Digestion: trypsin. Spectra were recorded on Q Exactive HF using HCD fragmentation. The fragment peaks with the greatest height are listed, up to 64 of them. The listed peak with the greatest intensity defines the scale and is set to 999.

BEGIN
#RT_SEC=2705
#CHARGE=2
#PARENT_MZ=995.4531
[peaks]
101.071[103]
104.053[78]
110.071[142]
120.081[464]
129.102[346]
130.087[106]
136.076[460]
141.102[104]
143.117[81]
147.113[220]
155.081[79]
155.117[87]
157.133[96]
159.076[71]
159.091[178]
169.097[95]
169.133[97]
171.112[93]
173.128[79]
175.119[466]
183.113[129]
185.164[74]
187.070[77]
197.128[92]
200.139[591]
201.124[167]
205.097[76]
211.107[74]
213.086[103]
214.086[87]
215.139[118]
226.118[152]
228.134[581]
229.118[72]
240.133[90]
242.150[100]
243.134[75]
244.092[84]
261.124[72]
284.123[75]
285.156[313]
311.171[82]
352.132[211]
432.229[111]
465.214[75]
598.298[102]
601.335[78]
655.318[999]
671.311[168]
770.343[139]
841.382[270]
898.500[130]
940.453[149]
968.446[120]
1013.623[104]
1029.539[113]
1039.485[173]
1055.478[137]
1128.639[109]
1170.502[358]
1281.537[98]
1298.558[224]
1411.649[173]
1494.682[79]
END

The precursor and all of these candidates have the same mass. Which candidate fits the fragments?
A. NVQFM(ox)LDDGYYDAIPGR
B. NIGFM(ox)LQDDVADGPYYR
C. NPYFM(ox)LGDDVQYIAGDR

Candidate B, NIGFM(ox)LQDDVADGPYYR. Matched fragment ions of the b and y series: 1 for A, 12 for B and 1 for C.

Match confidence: very strong, 99%
Marked peaks: 175.119 [y1+], 598.298 [y4+], 655.318 [y5+], 770.343 [y6+], 841.382 [y7+], 940.453 [y8+], 1055.478 [y9+], 1170.502 [y10+], 1298.558 [y11+], 1411.649 [y12+], 228.134 [b2+], 285.156 [b3+], 1281.537 [y11-NH3+], 1494.682 [y13-CH4SO+], 211.107 [b2-NH3+], 200.139 [a2+], 143.117 [internal IG-CO], 155.081 [internal GP], 159.076 [internal AD-CO], 171.112 [internal IG], 187.070 [internal AD], 205.097 [internal GF], 242.150 [internal LQ], 244.092 [internal QD], 261.124 [internal PY], 352.132 [internal GFM(ox)], 465.214 [internal IGFM(ox)], 101.071 [immonium Q], 104.053 [immonium M], 120.081 [immonium F], 136.076 [immonium Y]